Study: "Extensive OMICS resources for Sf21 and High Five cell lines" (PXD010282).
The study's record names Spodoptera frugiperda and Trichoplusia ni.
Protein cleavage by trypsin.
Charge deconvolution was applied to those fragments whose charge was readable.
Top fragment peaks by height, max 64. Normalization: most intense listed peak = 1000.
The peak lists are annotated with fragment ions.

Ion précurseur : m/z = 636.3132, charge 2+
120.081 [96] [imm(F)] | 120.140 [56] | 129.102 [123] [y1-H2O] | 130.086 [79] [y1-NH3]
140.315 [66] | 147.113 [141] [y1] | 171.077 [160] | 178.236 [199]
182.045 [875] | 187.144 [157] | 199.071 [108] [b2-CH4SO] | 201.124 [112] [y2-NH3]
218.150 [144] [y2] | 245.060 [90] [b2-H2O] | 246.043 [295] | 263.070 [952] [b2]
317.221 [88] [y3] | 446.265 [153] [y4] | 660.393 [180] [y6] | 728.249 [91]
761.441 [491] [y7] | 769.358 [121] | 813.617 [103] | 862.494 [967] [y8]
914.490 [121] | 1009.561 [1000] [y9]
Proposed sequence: DM[Oxidation]FTTTLEVAK (almost certain, 99%)
Formula: C55H90N12O20S; Calculated monoisotopic mass: 1270.6115 Da; Precursor error: +0.3 ppm; Bond coverage: 8 of 10; Observed mass: 1270.612 Da; Stretches of unproven order: D1-M2, T6-L7